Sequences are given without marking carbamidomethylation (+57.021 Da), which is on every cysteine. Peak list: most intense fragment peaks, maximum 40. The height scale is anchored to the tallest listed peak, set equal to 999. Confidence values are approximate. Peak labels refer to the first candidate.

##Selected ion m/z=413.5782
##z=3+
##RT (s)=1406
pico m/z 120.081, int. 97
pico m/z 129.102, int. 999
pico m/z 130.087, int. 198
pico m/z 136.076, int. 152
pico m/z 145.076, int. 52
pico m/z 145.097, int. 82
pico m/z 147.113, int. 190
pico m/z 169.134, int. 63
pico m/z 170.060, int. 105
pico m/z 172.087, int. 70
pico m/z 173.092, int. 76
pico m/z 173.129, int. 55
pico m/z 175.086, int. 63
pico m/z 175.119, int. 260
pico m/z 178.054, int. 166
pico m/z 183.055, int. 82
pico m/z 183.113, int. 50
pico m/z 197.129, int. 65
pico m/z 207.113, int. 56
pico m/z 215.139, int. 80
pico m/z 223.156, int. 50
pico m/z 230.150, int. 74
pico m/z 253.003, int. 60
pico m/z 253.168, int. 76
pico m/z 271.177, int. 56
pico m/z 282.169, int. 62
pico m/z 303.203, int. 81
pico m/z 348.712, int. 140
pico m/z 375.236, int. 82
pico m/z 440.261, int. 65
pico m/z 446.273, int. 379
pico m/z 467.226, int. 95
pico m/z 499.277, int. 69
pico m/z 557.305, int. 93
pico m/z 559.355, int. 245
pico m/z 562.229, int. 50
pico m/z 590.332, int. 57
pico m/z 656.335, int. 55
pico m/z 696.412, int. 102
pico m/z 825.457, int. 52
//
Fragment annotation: 175.119 y1 +R, 375.236 y3 +SL, 446.273 y4 +A, 559.355 y5 +I, 696.412 y6 +H, 348.712 y6++, 825.457 y7 +E, 499.277 y9++ +TA, 271.177 y2-NH3
First choice: LKTAEHIASLR
Conf.: 98%
Also possible: n/a
Theoretical neutral mass: 1237.7143 Da
Error: -1.2 ppm
Neutral mass: 1237.713 Da
Stretches of unproven order: L1-K2, T3-A4, S9-L10

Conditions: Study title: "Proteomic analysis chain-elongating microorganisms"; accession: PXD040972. Sample conditions: organism: Clostridium kluyveri-dominated enrichment culture; material: cell pellet; medium: mineral medium. Enzyme: trypsin. MS/MS on Q Exactive, fragmentation by HCD.